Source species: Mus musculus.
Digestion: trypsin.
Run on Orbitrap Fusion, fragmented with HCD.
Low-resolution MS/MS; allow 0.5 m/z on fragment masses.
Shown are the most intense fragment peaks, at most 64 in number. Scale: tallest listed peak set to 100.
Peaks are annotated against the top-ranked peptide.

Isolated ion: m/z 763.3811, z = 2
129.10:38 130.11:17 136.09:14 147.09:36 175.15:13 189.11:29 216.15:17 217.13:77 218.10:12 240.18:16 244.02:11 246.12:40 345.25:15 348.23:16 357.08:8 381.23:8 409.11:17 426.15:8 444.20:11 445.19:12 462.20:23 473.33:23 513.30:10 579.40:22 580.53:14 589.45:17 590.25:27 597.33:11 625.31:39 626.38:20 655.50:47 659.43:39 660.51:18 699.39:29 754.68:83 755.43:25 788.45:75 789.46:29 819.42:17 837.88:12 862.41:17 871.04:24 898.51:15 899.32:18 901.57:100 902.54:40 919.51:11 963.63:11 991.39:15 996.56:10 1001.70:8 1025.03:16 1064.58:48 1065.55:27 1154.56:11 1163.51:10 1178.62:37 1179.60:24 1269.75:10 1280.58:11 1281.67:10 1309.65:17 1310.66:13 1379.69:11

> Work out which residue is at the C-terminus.
K, that is, lysine.

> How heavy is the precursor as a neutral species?
The expression (m/z − 1.00728) × 2 evaluates to 1524.748 Da.

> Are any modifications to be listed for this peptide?
No modification to report.

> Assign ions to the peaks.
129.10	y1-H2O
136.09	imm Y
147.09	y1
189.11	a2
217.13	b2
246.12	y2
345.25	y3
348.23	b3
444.20	b4-H2O
445.19	b4-NH3
462.20	b4
473.33	y4
597.33	a5
625.31	b5
626.38	b5 M+1
655.50	y11++
659.43	y6
660.51	y6 M+1
754.68	precursor-H2O++
788.45	y7
789.46	y7 M+1
901.57	y8
902.54	y8 M+1
1064.58	y9
1065.55	y9 M+1
1163.51	b10-H2O
1178.62	y10
1179.60	y10 M+1
1280.58	b11
1281.67	b11 M+1
1309.65	y11
1310.66	y11 M+1
1379.69	b12

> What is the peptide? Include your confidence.
SEMNYIEGEKVVK (very strong, 99%)